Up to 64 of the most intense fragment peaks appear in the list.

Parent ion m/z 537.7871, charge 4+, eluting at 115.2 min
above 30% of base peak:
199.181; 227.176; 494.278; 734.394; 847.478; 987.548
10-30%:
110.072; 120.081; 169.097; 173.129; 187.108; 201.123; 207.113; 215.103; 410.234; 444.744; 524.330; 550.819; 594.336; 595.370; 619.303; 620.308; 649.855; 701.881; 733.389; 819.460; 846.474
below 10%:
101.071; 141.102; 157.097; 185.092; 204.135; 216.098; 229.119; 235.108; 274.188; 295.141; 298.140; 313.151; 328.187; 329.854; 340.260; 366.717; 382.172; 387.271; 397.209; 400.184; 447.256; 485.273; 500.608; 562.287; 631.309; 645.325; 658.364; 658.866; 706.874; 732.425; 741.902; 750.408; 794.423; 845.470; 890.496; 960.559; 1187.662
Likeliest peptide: VDLSFSPSQSLPASHAHLRV
Certainty: very strong
Also possible: -
Mods: none
Chemical formula: C95H150N28O29
Monoisotopic mass: 2147.1124 Da
Precursor error: +3.2 ppm
Matched intensity: 63%
Protein match: Alpha-2-macroglobulin (A2M, P01023)
Order taken from the database: V1-D2, S4-F5, R19-V20
Peak assignments:
101.071 → imm. Q
110.072 → imm. H
120.081 → imm. F
141.102 → int(PA-CO)
157.097 → int(SP-CO)
169.097 → int(PA)
173.129 → int(LS-CO)
185.092 → int(SP)
187.108 → a2
201.123 → int(LS)
207.113 → int(SF-CO)
215.103 → b2
216.098 → int(SQ)
229.119 → int(DL)
235.108 → int(SF)
274.188 → y2
295.141 → int(PSQ-H2O)
313.151 → int(PSQ)
328.187 → b3
329.854 → y9+++
366.717 → y6++
387.271 → y3
397.209 → b4-H2O
400.184 → int(SPSQ)
410.234 → y7++
485.273 → y9-H2O++
494.278 → y9++
500.608 → y14+++
524.330 → y4
550.819 → y10++
562.287 → b5
594.336 → y11++
595.370 → y5
631.309 → b6-H2O
649.855 → y12-NH3++
658.364 → y12++
658.866 → y12++ M+1
701.881 → y13++
732.425 → y6
750.408 → y14++
819.460 → y7
890.496 → y8
987.548 → y9
1187.662 → y11

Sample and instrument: Sample organism: Homo sapiens. Sample details: material: stimulated saliva; extract: LysC and trypsin digest; method: nano-LC C18 reversed phase, Q Exactive HF, top12 DDA HCD. Fragmentation technique: HCD.